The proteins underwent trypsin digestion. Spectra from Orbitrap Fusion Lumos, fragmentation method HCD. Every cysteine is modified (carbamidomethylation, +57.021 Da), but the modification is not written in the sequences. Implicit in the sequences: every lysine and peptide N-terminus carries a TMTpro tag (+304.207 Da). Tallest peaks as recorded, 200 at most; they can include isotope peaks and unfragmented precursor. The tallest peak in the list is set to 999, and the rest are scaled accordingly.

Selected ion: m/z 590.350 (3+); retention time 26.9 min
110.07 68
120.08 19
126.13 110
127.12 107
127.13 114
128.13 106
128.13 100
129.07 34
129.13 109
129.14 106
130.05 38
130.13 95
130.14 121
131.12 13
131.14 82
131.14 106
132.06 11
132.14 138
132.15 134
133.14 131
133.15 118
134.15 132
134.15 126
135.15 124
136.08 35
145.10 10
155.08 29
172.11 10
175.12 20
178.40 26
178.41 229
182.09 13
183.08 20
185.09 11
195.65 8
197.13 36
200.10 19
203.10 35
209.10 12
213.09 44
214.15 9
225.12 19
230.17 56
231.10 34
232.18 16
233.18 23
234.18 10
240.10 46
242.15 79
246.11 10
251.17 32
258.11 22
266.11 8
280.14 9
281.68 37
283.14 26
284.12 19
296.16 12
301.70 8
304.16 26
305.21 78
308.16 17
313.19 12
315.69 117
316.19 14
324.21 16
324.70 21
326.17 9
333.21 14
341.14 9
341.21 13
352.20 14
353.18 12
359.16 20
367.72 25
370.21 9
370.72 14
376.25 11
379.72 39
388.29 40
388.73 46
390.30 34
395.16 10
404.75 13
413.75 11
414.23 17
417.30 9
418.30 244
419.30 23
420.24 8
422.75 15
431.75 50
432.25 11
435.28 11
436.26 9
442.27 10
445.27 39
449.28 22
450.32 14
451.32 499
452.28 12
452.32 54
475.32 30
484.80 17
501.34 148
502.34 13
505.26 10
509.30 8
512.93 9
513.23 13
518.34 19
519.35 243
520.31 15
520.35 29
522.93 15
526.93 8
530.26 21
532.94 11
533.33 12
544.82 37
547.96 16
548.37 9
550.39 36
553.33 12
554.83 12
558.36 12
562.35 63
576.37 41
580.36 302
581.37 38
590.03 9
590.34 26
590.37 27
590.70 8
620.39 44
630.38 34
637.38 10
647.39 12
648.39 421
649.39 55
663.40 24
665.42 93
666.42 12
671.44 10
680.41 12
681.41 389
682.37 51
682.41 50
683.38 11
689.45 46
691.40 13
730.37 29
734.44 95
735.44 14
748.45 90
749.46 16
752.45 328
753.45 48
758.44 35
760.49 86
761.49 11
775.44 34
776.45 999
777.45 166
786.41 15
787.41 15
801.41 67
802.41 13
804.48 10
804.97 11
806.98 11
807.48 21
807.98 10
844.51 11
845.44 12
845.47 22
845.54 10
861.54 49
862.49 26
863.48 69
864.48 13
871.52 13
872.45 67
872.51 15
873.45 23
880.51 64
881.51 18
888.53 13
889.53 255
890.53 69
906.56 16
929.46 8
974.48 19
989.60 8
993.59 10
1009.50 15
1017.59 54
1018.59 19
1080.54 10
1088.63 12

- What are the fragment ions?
  451.32 is y1 +K; 580.36 is y2 +E; 681.41 is y3 +T; 341.21 is y3^2+; 752.45 is y4 +A; 880.51 is y5 +Q; 993.59 is y6 +L; 418.30 is b1 +L; 519.35 is b2 +T; 648.39 is b3 +E; 776.45 is b4 +Q; 889.53 is b5 +L; 1017.59 is b6 +Q; 1088.63 is b7 +A; 562.35 is y2-18; 281.68 is y2-18^2+; 663.40 is y3-18; 734.44 is y4-18; 367.72 is y4-18^2+; 862.49 is y5-18; 863.48 is y5-17; 431.75 is y5-18^2+; 501.34 is b2-18; 630.38 is b3-18; 758.44 is b4-18; 871.52 is b5-18; 872.51 is b5-17; 390.30 is a1; 620.39 is a3; 748.45 is a4; 861.54 is a5; 989.60 is a6; 590.34 is p^3+; 172.11 is int QA-28; 200.10 is int QA; 203.10 is int TE-28; 213.09 is int TE-18; 214.15 is int QL-28; 231.10 is int TE; 240.10 is int EQ-18; 242.15 is int QL; 258.11 is int EQ; 313.19 is int LQA; 341.14 is int TEQ-18; 359.16 is int TEQ; 370.21 is int QLQ; 414.23 is int LQAT; 305.21 is intact tag; 126.13 is tag reporter; 127.12 is tag reporter; 127.13 is tag reporter; 128.13 is tag reporter; 128.13 is tag reporter; 129.13 is tag reporter; 129.14 is tag reporter; 130.13 is tag reporter; 130.14 is tag reporter; 131.14 is tag reporter; 131.14 is tag reporter; 132.14 is tag reporter; 132.15 is tag reporter; 133.14 is tag reporter; 133.15 is tag reporter; 134.15 is tag reporter; 134.15 is tag reporter; 135.15 is tag reporter; 419.30 is b1 iso1; 432.25 is y5-18^2+ iso1; 452.32 is y1 iso1; 502.34 is b2-18 iso1; 520.35 is b2 iso1; 581.37 is y2 iso1; 649.39 is b3 iso1; 682.41 is y3 iso1; 735.44 is y4-18 iso1; 749.46 is a4 iso1; 753.45 is y4 iso1; 777.45 is b4 iso1; 864.48 is y5-17 iso1; 881.51 is y5 iso1; 890.53 is b5 iso1; 1018.59 is b6 iso1

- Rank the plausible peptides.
  LTEQLQATEK, 0.99